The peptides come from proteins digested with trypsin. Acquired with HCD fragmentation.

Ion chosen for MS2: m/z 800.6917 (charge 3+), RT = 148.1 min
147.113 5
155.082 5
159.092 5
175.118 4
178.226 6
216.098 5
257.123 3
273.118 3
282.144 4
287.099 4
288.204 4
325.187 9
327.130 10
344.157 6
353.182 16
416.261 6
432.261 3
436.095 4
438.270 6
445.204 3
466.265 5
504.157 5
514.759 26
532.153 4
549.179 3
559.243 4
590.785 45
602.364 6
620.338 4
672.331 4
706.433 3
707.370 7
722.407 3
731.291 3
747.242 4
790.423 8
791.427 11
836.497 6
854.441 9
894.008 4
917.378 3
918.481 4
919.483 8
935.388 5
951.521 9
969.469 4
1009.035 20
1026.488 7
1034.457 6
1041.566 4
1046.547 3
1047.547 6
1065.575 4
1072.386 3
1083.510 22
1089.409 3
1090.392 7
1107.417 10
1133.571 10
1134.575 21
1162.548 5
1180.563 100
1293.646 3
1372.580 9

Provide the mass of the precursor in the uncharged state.
2399.053 Da, the result of (m/z minus 1.00728) times 3.

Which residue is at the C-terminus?
Lysine, K.

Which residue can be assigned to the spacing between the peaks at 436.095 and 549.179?
The difference is 113.084, which corresponds to leucine or isoleucine (L/I), residue mass 113.084.

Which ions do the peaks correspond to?
y1 at 147.113 | y3 at 432.261 | y5 at 620.338 | y6 at 707.370 | y7 at 854.441 | y8 at 969.469 | y9 at 1026.488 | y10 at 1083.510 | y11 at 1180.563 | y11^2+ at 590.785 | y12 at 1293.646 | b3 at 287.099 | b4 at 436.095 | b5 at 549.179 | b10 at 1107.417 | y11-H2O at 1162.548 | b5-NH3 at 532.153 | b7-NH3 at 747.242 | b10-H2O at 1089.409 | b10-NH3 at 1090.392 | int(PG) at 155.082 | int(NT) at 216.098 | int(QQ) at 257.123 | int(LPGG) at 325.187 | int(PGGD) at 327.130 | int(SQQ) at 344.157 | int(TSQQ) at 445.204 | imm W at 159.092

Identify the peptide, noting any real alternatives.
GDNC[Methylthio]LNTSQQLPGGDFSSTWVK (confidence 99%)

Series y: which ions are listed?
y1, y3, y5, y6, y7, y8, y9, y10, y11 and y12.

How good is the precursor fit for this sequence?
Using the theoretical m/z of 800.6913, one obtains an error of +0.4 ppm.

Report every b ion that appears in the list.
b3, b4, b5 and b10.

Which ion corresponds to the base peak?
m/z 1180.563, ion y11, the last 11 residues (PGGDFSSTWVK), charge 1+.